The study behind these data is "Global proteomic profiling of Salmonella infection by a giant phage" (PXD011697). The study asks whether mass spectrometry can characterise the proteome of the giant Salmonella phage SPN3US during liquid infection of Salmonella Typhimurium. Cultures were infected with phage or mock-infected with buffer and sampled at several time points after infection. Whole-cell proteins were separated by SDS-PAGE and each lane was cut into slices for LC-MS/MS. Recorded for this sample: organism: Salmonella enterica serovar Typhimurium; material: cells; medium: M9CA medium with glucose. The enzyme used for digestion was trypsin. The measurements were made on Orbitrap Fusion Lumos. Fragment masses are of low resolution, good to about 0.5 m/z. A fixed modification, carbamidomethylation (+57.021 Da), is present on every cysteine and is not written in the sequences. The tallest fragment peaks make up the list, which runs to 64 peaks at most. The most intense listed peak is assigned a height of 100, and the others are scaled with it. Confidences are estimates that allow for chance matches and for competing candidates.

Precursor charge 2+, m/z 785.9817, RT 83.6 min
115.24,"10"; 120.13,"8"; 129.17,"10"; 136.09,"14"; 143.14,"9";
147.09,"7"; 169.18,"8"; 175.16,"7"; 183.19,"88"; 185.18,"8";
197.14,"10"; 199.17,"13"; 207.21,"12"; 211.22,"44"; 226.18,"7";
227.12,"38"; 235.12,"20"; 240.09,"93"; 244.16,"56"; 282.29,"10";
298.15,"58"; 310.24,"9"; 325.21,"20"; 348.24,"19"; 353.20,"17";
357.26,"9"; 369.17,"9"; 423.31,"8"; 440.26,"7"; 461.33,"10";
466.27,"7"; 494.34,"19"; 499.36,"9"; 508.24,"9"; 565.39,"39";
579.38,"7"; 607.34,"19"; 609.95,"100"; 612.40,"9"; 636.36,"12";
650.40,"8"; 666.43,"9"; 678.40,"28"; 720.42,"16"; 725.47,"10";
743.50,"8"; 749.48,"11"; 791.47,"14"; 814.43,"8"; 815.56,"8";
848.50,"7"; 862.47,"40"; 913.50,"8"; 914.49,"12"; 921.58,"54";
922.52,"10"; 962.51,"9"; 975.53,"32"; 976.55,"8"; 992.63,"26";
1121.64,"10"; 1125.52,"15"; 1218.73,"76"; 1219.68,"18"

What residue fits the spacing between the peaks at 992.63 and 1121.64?
Here the gap is 129.01, a match for glutamate (E) with its residue mass of 129.04.

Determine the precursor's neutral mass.
Evaluating 2 × (m/z − 1.00728) gives 1569.949 Da.

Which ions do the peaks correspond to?
147.09 → y1 +K
244.16 → y2 +P
357.26 → y3 +I
499.36 → y5 +AA
612.40 → y6 +I
725.47 → y7 +I
921.58 → y9 +PV
461.33 → y9++
992.63 → y10 +A
1121.64 → y11 +E
1218.73 → y12 +P
609.95 → y12++
666.43 → y13++ +L
143.14 → b2 +AA
240.09 → b3 +P
353.20 → b4 +L
579.38 → b6 +PE
650.40 → b7 +A
129.17 → y1-H2O
226.18 → y2-H2O
227.12 → y2-NH3
325.21 → a4
922.52 → y9 isotope
1219.68 → y12 isotope

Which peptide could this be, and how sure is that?
AAPLPEAPVIIAAIPK - 0.99

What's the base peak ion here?
The peak at m/z 609.95 belongs to y12++, i.e. the last 12 residues (PEAPVIIAAIPK), charge 2+.

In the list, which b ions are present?
b2, b3, b4, b6 and b7.